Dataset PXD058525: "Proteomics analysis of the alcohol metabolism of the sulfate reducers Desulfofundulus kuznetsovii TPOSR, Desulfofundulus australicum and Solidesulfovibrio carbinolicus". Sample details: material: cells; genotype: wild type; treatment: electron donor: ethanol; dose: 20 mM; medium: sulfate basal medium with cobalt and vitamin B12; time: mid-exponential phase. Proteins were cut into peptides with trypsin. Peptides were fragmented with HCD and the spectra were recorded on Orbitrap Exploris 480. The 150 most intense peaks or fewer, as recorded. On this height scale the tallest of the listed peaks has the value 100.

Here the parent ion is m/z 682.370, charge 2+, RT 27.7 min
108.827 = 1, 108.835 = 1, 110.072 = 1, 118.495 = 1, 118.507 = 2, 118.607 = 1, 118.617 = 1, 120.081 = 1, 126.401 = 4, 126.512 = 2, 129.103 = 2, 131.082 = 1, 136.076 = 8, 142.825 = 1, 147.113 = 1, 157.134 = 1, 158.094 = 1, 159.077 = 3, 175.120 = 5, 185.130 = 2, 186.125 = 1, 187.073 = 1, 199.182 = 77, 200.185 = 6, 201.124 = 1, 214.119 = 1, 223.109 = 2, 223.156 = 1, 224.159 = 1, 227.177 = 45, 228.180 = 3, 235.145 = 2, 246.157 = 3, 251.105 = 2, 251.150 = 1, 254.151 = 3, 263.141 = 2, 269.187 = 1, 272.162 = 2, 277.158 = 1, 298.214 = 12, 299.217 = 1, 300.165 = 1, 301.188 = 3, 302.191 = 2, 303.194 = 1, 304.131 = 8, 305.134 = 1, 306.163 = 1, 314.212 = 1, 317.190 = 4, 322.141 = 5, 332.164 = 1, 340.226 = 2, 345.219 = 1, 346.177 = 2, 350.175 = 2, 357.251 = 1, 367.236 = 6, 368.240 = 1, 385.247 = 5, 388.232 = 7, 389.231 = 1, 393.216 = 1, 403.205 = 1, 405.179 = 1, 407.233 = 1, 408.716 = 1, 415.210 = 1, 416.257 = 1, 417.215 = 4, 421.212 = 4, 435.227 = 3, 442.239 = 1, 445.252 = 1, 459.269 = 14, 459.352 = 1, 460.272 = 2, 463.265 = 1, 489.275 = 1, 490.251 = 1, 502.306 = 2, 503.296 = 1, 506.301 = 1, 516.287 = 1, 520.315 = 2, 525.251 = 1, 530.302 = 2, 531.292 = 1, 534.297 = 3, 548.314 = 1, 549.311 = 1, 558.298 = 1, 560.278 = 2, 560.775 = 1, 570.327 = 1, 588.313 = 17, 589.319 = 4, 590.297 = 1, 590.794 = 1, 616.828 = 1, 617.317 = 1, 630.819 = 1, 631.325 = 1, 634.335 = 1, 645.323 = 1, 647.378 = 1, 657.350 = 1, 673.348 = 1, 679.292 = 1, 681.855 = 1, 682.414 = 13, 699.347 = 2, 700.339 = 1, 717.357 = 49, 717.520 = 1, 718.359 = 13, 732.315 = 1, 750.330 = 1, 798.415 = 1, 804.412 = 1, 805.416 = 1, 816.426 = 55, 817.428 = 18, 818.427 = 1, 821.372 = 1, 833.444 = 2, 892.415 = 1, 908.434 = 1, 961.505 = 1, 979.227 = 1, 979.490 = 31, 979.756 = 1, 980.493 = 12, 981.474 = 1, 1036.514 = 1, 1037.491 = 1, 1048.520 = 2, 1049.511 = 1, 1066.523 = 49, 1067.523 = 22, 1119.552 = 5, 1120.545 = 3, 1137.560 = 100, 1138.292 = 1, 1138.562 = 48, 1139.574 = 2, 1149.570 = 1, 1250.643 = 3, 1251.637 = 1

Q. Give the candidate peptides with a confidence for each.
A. LIASYVEEAAAAR, probability 0.99

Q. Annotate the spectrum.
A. 131.082 is internal AS-28; 136.076 is immonium Y; 157.134 is internal IA-28; 158.094 is y1-17; 159.077 is internal AS; 175.120 is y1; 185.130 is internal IA; 199.182 is a2; 200.185 is a2 M+1; 214.119 is internal AAA; 223.109 is internal SY-28; 227.177 is b2; 228.180 is b2 M+1; 235.145 is internal YV-28; 246.157 is y2; 251.105 is internal SY; 254.151 is internal IAS-18; 263.141 is internal YV; 272.162 is internal IAS; 298.214 is b3; 299.217 is b3 M+1; 300.165 is y3-17; 304.131 is internal ASY-18; 305.134 is internal ASY-18 M+1; 322.141 is internal ASY; 350.175 is y7-18^2; 357.251 is a4; 367.236 is b4-18; 368.240 is b4-18 M+1; 385.247 is b4; 388.232 is y4; 389.231 is y4 M+1; 408.716 is y8^2; 421.212 is internal ASYV; 435.227 is internal IASY; 442.239 is y5-17; 459.269 is y5; 460.272 is y5 M+1; 490.251 is y9^2; 520.315 is a5; 525.251 is y10-17^2; 530.302 is b5-18; 548.314 is b5; 560.278 is y11-18^2; 560.775 is y11-18^2 M+1; 588.313 is y6; 589.319 is y6 M+1; 617.317 is y12-17^2; 647.378 is b6; 699.347 is y7-18; 717.357 is y7; 718.359 is y7 M+1; 798.415 is y8-18; 816.426 is y8; 817.428 is y8 M+1; 818.427 is y8 M+2; 979.490 is y9; 980.493 is y9 M+1; 1048.520 is y10-18; 1066.523 is y10; 1067.523 is y10 M+1; 1119.552 is y11-18; 1137.560 is y11; 1138.562 is y11 M+1; 1139.574 is y11 M+2; 1250.643 is y12; 1251.637 is y12 M+1